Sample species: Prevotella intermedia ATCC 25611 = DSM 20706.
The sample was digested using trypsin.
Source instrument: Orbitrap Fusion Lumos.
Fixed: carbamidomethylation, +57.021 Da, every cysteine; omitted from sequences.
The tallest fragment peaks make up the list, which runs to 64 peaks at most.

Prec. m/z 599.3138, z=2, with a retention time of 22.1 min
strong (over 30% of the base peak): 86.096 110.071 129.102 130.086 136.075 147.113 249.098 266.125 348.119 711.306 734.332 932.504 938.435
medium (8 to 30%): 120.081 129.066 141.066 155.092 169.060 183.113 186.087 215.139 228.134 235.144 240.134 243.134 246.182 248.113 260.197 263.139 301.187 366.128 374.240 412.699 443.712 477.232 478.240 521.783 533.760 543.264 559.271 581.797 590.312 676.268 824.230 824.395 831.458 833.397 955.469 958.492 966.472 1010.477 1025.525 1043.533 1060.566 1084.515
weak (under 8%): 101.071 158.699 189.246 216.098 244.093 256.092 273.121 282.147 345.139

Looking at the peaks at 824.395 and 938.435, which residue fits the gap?
Spacing 114.040 -> asparagine (N), residue mass 114.043.

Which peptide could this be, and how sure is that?
  HQTTENLNLK (confidence 99%)

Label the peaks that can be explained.
m/z 147.113: y1
m/z 260.197: y2
m/z 374.240: y3
m/z 301.187: y5²⁺
m/z 831.458: y7
m/z 932.504: y8
m/z 1060.566: y9
m/z 266.125: b2
m/z 711.306: b6
m/z 824.395: b7
m/z 412.699: b7²⁺
m/z 938.435: b8
m/z 129.102: y1-H2O
m/z 130.086: y1-NH3
m/z 1043.533: y9-NH3
m/z 521.783: y9-H2O²⁺
m/z 248.113: b2-H2O
m/z 249.098: b2-NH3
m/z 590.312: parent-H2O²⁺
m/z 216.098: int(EN-CO)
m/z 228.134: int(NL)
m/z 244.093: int(EN)
m/z 345.139: int(TEN)
m/z 86.096: imm(L/I)
m/z 101.071: imm(Q)
m/z 110.071: imm(H)

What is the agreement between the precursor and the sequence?
Calculated m/z: 599.3148; error: -1.6 ppm.